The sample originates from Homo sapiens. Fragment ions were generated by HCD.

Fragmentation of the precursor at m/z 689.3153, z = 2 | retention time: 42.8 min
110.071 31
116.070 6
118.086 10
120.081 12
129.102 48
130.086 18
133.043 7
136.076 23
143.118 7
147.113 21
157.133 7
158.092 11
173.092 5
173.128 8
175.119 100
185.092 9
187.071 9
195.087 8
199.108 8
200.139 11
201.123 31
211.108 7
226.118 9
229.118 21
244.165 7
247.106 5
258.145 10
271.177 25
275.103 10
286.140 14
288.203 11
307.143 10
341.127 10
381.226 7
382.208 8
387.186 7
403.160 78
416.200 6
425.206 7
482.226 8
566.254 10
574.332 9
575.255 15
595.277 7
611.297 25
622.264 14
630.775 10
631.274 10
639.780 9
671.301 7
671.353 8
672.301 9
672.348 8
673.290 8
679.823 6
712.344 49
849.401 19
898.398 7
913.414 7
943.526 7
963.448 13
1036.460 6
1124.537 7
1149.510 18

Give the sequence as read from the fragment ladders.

Precursor m/z = 689.3153, charge = 2+, neutral mass = 1376.616 Da.

y ladder from the C-terminus, baseline water + proton = 19.018:
y1 175.119: +156.101 = R
y2 288.203: +113.084 = L/I
y4 611.297: +323.094 = possibly C(+57.02) + Y (order not shown)
y5 712.344: +101.047 = T
y6 849.401: +137.057 = H
y7 963.448: +114.047 = N
y 1149.510: +186.062 = possibly W, or A + D, or E + G (order not shown)
Gap from the last y ion to MH+: 228.11 = possibly D + L/I, or E + V (order not shown)

Beginning at a proton (1.007), read the b ions from the N-terminus:
b2 229.118: +228.111 = possibly D + L/I, or E + V, or M + P (order not shown)
b3 286.140: +57.022 = G

b 286.140 plus y 963.448 differs from the neutral mass plus two protons by 129.04 = E

Sequence with mass gaps: [228.111]GENHT[323.094]LR. Leu and Ile weigh the same, so both are written L.

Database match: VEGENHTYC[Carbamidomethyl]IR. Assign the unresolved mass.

228.111 = VE (calculated 228.111)
323.094 = YC[Carbamidomethyl] (calculated 323.094)
The whole peptide comes to 1376.614 Da, against 1376.616 measured.

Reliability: confident
Annotated peaks: 175.119 [y1]; 712.344 [y5]; 201.123 [a2]; 110.071 [imm. H]; 611.297 [y4]; 271.177 [y2-NH3]; 136.076 [imm. Y]; 229.118 [b2]; 849.401 [y6]; 1149.510 [y9]; 575.255 [y9^2+]; 286.140 [b3]; 963.448 [y7]; 288.203 [y2]; 158.092 [y1-NH3]; 566.254 [y9-H2O^2+]; 631.274 [y10-H2O^2+ iso1]; 258.145 [a3]; 630.775 [y10-H2O^2+]; 639.780 [y10^2+]; 187.071 [int. EG]; 482.226 [y7^2+]; 211.108 [b2-H2O]; 425.206 [y6^2+]; 133.043 [imm. C(cam)]; 416.200 [y6-H2O^2+]